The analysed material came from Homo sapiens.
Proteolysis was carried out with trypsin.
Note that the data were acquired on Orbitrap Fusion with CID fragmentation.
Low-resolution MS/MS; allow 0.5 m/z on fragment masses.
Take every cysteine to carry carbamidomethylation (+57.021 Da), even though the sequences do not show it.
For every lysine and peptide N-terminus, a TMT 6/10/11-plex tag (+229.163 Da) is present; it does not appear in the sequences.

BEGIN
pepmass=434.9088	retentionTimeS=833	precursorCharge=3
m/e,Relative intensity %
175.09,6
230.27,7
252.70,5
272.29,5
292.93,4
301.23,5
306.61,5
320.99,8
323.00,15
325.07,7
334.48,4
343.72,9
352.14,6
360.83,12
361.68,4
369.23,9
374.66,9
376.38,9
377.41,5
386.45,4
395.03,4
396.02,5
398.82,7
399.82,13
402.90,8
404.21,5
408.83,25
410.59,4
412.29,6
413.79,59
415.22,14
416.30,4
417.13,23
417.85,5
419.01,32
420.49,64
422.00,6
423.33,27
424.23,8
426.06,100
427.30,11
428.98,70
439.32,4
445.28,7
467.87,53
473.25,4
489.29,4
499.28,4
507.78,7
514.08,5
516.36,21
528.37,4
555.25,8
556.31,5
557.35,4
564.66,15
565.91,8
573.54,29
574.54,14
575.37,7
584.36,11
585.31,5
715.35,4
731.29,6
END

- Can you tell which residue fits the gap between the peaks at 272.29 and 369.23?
  The step is 96.94; proline (P) has residue mass 97.05 and matches it.

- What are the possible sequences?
  RTNFEGPPR (prob. 0.99)

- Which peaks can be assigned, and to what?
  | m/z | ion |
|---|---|
| 426.06 | y_4 |
| 428.98 | parent-H2O+++ |
| 467.87 | b_6++ |
| 408.83 | y_7++ |
| 516.36 | b_7++ |
| 564.66 | b_8++ |
| 399.82 | y_7-H2O++ |
| 584.36 | b_3-NH3 |
| 369.23 | y_3 |
| 374.66 | b_4++ |
| 555.25 | y_5 |
| 175.09 | y_1 |
| 272.29 | y_2 |
| 585.31 | b_3-NH3 13C |

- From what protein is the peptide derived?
  Fibronectin type III and SPRY domain-containing protein 1 (FSD1, Q9BTV5), residues 204 to 212.

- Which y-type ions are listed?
  y1, y2, y3, y4, y5 and y7.